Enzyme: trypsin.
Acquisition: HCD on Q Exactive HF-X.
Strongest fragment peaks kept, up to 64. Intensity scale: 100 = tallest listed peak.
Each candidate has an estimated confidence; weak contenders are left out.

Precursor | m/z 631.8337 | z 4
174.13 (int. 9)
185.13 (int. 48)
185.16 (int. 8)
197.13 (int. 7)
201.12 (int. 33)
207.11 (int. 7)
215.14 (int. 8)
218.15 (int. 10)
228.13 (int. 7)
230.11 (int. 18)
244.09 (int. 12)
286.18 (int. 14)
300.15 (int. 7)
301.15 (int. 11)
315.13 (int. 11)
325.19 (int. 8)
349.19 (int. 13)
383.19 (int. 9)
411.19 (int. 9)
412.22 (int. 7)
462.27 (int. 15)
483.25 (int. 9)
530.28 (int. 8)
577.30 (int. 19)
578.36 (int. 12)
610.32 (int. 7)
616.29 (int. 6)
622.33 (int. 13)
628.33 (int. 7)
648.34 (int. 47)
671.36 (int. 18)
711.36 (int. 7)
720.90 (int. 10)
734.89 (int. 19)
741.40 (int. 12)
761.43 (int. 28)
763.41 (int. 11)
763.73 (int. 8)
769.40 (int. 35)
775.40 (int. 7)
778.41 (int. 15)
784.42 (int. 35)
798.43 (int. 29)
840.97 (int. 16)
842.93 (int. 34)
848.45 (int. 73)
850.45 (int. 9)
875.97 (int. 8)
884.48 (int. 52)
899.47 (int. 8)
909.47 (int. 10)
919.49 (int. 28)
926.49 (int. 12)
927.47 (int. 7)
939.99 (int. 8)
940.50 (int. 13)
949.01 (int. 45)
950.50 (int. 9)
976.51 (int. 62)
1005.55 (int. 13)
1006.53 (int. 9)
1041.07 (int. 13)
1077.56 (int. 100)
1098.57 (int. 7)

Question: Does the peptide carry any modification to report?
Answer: The answer is no.

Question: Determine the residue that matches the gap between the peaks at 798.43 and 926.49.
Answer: Spacing 128.06 -> glutamine (Q), residue mass 128.06.

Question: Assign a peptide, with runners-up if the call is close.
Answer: TVQDALESLVARESVQGYTTKTK
How sure: 0.90

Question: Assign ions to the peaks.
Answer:
- 201.12: b2
- 300.15: internal-DAL
- 315.13: internal-QDA
- 578.36: y5
- 610.32: b6-H2O
- 628.33: b6
- 734.89: y13++
- 775.40: y21+++
- 784.42: y14++
- 798.43: y7
- 840.97: y15++
- 875.97: y16-NH3++
- 884.48: y16++
- 909.47: y8-NH3
- 926.49: y8
- 939.99: y17-H2O++
- 940.50: y17-NH3++
- 949.01: y17++
- 1005.55: y18++
- 1041.07: y19++
- 1098.57: y20++
Likely interfering peptide: AITGASLADIMAK, 2+, precursor 631.34. Ions: b2 185.13, y2 218.15, b3 286.18, y3 349.19, y4 462.27, y5 577.30, y6 648.34, y7 761.43, y8 848.45, y9 919.49, y10 976.51, y11 1077.56